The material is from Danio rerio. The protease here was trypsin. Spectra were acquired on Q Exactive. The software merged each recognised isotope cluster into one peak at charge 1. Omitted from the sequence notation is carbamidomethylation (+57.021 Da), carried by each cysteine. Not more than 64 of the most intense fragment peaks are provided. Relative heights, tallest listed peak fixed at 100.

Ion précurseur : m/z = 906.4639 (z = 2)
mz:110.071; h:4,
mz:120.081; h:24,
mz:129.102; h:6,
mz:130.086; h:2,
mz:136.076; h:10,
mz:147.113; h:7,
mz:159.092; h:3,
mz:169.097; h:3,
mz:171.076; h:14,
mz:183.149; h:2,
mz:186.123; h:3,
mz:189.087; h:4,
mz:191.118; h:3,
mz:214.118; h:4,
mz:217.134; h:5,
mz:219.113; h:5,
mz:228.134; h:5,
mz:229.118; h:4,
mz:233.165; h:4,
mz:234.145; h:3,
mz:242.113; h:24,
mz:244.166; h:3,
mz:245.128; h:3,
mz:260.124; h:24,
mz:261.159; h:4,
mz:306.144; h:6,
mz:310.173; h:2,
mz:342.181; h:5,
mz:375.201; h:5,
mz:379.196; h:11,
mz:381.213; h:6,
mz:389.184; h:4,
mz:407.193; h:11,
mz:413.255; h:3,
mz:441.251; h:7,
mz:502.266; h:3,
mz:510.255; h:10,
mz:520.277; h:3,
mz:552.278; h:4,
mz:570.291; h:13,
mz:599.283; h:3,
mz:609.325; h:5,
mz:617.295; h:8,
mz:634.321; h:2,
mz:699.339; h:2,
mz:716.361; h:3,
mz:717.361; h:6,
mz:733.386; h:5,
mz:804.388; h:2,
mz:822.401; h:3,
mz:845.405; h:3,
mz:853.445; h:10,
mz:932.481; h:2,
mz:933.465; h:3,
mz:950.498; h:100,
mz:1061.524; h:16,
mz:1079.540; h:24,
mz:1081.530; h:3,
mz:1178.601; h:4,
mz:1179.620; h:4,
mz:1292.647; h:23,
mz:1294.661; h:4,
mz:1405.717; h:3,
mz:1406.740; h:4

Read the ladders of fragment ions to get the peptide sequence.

The precursor ion at m/z 906.4639 carries charge 2+, so its neutral mass is 1810.913 Da.

y series, C-terminal residue first, counted from water plus a proton (19.018):
y1 147.113: +128.095 = K
y2 234.145: +87.032 = S
y3 381.213: +147.068 = F
y4 510.255: +129.042 = E
y5 609.325: +99.070 = V
y7 853.445: +244.120 = a gap, perhaps F + P, or L/I + M
y8 950.498: +97.053 = P
y9 1079.540: +129.042 = E
y10 1178.601: +99.061 = V
y11 1292.647: +114.046 = N
From the final y ion to the full peptide (MH+): 519.27 = a stretch that the mass alone does not identify

b series from the N-terminal end, starting value H+ (1.007):
b2 189.087: +188.080 = a gap, perhaps G + M, or S + T
b3 260.124: +71.037 = A
b4 407.193: +147.069 = F
b5 520.277: +113.084 = L/I
b6 634.321: +114.044 = N
b7 733.386: +99.065 = V

From these steps alone: {188.080}AFLNVEP{244.120}VEFSK. Leu and Ile weigh the same, so both are written L.

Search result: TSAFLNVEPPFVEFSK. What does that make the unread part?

TS weighs 188.080, for the gap of 188.080.
PF weighs 244.121, for the gap of 244.120.
Its calculated mass is 1810.914 Da, and the precursor gives 1810.913.

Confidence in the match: very high
Matched peaks:
| m/z | ion |
|---|---|
| 147.113 | y1 +K |
| 234.145 | y2 +S |
| 381.213 | y3 +F |
| 510.255 | y4 +E |
| 609.325 | y5 +V |
| 853.445 | y7 +PF |
| 950.498 | y8 +P |
| 1079.540 | y9 +E |
| 1178.601 | y10 +V |
| 1292.647 | y11 +N |
| 189.087 | b2 +TS |
| 260.124 | b3 +A |
| 407.193 | b4 +F |
| 520.277 | b5 +L |
| 634.321 | b6 +N |
| 733.386 | b7 +V |
| 129.102 | y1-H2O |
| 130.086 | y1-NH3 |
| 932.481 | y8-H2O |
| 933.465 | y8-NH3 |
| 1061.524 | y9-H2O |
| 171.076 | b2-H2O |
| 242.113 | b3-H2O |
| 389.184 | b4-H2O |
| 502.266 | b5-H2O |
| 617.295 | b6-NH3 |
| 716.361 | b7-NH3 |
| 845.405 | b8-NH3 |
| 379.196 | a4 |
| 186.123 | int(NV-CO) |
| 191.118 | int(AF-CO) |
| 214.118 | int(NV) |
| 217.134 | int(PF-CO) |
| 219.113 | int(AF) |
| 228.134 | int(LN) |
| 229.118 | int(VE) |
| 233.165 | int(FL-CO) |
| 245.128 | int(PF) |
| 261.159 | int(FL) |
| 306.144 | int(SAF) |
| 342.181 | int(PPF) |
| 375.201 | int(FLN) |
| 441.251 | int(PPFV) |
| 570.291 | int(PPFVE) |
| 717.361 | int(PPFVEF) |
| 120.081 | imm. F |